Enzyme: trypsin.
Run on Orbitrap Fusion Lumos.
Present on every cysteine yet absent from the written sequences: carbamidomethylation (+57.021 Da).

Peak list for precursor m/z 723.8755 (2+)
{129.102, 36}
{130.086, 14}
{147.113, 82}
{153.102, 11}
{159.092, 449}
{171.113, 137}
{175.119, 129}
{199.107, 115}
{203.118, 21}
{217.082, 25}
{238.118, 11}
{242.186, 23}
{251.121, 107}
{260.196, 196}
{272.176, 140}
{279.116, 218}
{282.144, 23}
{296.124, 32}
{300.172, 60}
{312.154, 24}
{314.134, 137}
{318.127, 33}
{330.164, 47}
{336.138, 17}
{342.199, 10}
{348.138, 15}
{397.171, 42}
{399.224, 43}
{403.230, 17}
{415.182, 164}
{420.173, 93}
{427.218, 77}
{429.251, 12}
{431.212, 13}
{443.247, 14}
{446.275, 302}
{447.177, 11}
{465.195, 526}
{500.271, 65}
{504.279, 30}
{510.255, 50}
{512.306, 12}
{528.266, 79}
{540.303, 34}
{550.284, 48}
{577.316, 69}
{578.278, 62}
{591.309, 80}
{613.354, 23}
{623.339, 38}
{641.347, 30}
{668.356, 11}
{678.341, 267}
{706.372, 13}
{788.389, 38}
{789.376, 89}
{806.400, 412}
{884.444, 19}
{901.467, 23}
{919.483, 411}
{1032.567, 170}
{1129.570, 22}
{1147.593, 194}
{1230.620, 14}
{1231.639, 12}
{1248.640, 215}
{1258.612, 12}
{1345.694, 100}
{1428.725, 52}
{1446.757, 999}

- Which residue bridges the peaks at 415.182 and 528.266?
  The residue mass of leucine or isoleucine (L/I) is 113.084, which matches the gap of 113.084.

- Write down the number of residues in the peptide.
  13 residues long.

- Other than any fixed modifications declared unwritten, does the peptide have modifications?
  Modifications to report: none.

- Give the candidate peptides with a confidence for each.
  1. TPTDLLQSSTLDR, 0.99

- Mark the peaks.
  806.400 [y(7)], 919.483 [y(8)], 678.341 [y(6)], 1248.640 [y(11)], 1147.593 [y(10)], 1032.567 [y(9)], 415.182 [b(4)], 314.134 [int. PTD], 171.113 [a(2)], 175.119 [y(1)], 199.107 [b(2)], 1345.694 [y(12)], 789.376 [y(7)-NH3], 591.309 [y(5)], 528.266 [b(5)], 427.218 [int. PTDL], 500.271 [a(5)], 510.255 [b(5)-H2O], 330.164 [int. TDL], 397.171 [b(4)-H2O], 788.389 [y(7)-H2O], 623.339 [b(6)-H2O], 540.303 [int. PTDLL], 296.124 [int. PTD-H2O], 641.347 [b(6)], 504.279 [y(4)], 217.082 [int. TD], 312.154 [int. TDL-H2O], 901.467 [y(8)-H2O], 282.144 [b(3)-H2O], 613.354 [a(6)], 403.230 [y(3)], 443.247 [int. TDLL], 668.356 [int. PTDLLQ], 342.199 [int. DLL]